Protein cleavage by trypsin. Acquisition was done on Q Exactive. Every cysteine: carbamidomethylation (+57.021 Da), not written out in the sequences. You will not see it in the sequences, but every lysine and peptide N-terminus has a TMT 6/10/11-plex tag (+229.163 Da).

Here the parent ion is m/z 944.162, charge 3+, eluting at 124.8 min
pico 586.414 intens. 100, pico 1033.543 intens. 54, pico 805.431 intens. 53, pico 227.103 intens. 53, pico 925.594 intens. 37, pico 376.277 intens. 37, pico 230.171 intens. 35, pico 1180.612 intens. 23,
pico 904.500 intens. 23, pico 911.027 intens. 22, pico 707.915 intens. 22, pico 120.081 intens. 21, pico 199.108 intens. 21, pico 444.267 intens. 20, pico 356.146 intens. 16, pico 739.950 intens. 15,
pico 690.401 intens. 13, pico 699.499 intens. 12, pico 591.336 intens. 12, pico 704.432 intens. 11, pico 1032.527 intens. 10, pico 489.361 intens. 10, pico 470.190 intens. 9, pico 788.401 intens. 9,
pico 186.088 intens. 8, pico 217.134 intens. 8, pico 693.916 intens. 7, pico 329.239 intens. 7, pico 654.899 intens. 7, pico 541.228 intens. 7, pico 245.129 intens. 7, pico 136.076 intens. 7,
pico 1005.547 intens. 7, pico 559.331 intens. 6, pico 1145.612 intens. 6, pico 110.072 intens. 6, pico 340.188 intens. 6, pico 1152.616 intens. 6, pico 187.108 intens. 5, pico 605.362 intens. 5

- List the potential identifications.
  {"VDFVDVEFPEENAGQPEIPLK": "high, 99%"}

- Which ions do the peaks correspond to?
  120.081,immonium F
186.088,internal NA
199.108,internal PE-CO
217.134,internal FP-CO
227.103,internal PE
230.171,whole tag
245.129,internal FP
329.239,b1
340.188,internal PEI
356.146,internal PEE
376.277,y1
444.267,b2
470.190,internal PEEN
489.361,y2
541.228,internal PEENA
586.414,y3
591.336,b3
690.401,b4
699.499,y4
805.431,b5
904.500,b6
925.594,y6
1005.547,a7
1033.543,b7
1152.616,a8
1180.612,b8

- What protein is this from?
  Glutamine--fructose-6-phosphate aminotransferase [isomerizing] (GFA1, P14742), residues 213 to 233.

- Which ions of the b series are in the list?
  b1, b2, b3, b4, b5, b6, b7 and b8.